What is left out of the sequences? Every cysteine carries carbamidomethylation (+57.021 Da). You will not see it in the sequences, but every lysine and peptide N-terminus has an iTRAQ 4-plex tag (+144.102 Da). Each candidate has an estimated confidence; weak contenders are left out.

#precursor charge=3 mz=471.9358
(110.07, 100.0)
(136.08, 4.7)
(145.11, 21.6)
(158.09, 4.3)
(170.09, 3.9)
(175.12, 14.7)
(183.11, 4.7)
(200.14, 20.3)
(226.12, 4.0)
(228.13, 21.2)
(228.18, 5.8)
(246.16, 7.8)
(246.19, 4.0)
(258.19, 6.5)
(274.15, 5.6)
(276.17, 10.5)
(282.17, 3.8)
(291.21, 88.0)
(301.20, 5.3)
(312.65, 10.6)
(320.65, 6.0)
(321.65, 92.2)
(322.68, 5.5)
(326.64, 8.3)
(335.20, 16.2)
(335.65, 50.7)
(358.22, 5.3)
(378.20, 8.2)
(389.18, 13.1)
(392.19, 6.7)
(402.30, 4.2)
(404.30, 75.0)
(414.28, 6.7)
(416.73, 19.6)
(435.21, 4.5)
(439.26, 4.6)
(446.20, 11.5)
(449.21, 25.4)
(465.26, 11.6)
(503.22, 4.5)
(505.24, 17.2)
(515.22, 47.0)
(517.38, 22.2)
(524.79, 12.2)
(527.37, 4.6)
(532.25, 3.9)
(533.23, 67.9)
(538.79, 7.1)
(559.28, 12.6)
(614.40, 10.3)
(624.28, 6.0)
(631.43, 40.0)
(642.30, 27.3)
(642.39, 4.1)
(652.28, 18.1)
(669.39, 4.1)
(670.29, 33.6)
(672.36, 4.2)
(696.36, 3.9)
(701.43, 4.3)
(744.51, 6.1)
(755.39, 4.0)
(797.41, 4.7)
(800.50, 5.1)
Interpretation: EDGSHINIIK (99%)
Error: -0.8 ppm
Backbone bonds with an ion: 9 of 9
Protein's organism: Mus musculus
Precursor neutral mass: 1412.786 Da
Stretches of unproven order: none
Explained peaks: 110.07 (H immonium) | 145.11 (tag ion) | 200.14 (internal IN-CO) | 228.13 (internal IN) | 246.16 (a1) | 274.15 (b1) | 291.21 (y1) | 326.64 (b5-H2O^2) | 335.65 (b5^2) | 389.18 (b2) | 392.19 (b6^2) | 404.30 (y2) | 446.20 (b3) | 449.21 (b7^2) | 505.24 (a4) | 515.22 (b4-H2O) | 517.38 (y3) | 533.23 (b4) | 614.40 (y4-NH3) | 631.43 (y4) | 642.30 (a5) | 652.28 (b5-H2O) | 670.29 (b5) | 744.51 (y5)

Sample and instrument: The sample material stems from Mus musculus. The sample: material: sperm; itraq mix: Cmtm4 knockout and wild type. The sample was digested using trypsin. Data were collected on Q Exactive.